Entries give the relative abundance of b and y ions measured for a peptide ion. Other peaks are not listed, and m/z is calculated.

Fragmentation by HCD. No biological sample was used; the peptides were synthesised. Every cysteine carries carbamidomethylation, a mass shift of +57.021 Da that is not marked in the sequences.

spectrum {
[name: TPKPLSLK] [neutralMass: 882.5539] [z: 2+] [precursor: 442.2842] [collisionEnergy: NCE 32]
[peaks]
147.113, 370 y1+
199.108, 120 b2+
260.197, 80 y2+
279.186, 10 y5++
327.203, 80 b3+
343.234, 100 y6++
347.229, 130 y3+
391.760, 410 y7++
460.313, 40 y4+
537.340, 30 b5+
557.366, 999 y5+
624.372, 130 b6+
685.461, 260 y6+
737.456, 130 b7+
782.513, 100 y7+
}

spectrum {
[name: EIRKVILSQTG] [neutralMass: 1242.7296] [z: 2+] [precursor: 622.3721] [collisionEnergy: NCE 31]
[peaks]
177.087, 569 y2+
243.134, 70 b2+
305.146, 240 y3+
370.245, 60 b6++
392.178, 160 y4+
399.235, 120 b3+
426.787, 60 b7++
470.303, 140 b8++
505.262, 80 y5+
527.330, 90 b4+
534.332, 470 b9++
557.851, 250 y10++
584.856, 330 b10++
618.346, 60 y6+
626.398, 310 b5+
739.482, 619 b6+
852.567, 999 b7+
939.599, 340 b8+
1001.610, 30 y9+
1067.657, 330 b9+
}

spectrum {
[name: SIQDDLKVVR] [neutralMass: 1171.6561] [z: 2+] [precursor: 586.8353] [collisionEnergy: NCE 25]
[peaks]
175.119, 166 y1+
201.123, 333 b2+
329.182, 83 b3+
373.256, 83 y3+
486.777, 999 y8++
501.351, 83 y4+
543.319, 83 y9++
614.435, 166 y5+
729.462, 166 y6+
844.489, 500 y7+
972.547, 666 y8+
998.552, 83 b9+
}

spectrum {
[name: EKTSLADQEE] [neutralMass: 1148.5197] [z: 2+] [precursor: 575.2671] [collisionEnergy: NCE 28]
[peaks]
148.060, 999 y1+
258.145, 80 b2+
277.103, 300 y2+
359.193, 60 b3+
405.162, 110 y3+
437.219, 80 b8++
446.225, 50 b4+
501.741, 140 b9++
520.189, 240 y4+
559.309, 150 b5+
591.226, 170 y5+
630.346, 160 b6+
704.310, 70 y6+
745.373, 180 b7+
791.342, 60 y7+
873.431, 360 b8+
892.389, 110 y8+
1002.474, 380 b9+
}

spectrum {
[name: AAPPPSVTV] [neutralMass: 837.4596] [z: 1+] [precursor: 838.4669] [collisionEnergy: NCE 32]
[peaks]
240.134, 20 b3+
337.187, 20 b4+
502.287, 70 y5+
599.340, 460 y6+
620.340, 30 b7+
696.393, 999 y7+
}

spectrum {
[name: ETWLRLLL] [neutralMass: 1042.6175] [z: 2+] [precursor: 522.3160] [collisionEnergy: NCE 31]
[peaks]
132.102, 460 y1+
231.098, 170 b2+
245.186, 160 y2+
407.271, 120 y6++
514.371, 569 y4+
627.455, 659 y5+
686.362, 120 b5+
799.446, 240 b6+
813.535, 999 y6+
912.530, 140 b7+
}

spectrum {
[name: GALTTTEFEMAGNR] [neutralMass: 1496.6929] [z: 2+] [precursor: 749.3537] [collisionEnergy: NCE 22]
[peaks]
129.066, 40 b2+
175.119, 90 y1+
242.150, 310 b3+
289.162, 70 y2+
343.198, 490 b4+
346.183, 519 y3+
417.220, 390 y4+
444.245, 160 b5+
545.293, 130 b6+
548.261, 440 y5+
578.259, 60 y10++
628.782, 430 y11++
674.336, 170 b7+
677.304, 420 y6+
685.324, 350 y12++
821.404, 110 b8+
824.372, 929 y7+
950.447, 150 b9+
953.415, 709 y8+
1054.462, 959 y9+
1081.487, 150 b10+
1152.524, 430 b11+
1155.510, 999 y10+
1209.546, 60 b12+
1256.558, 609 y11+
}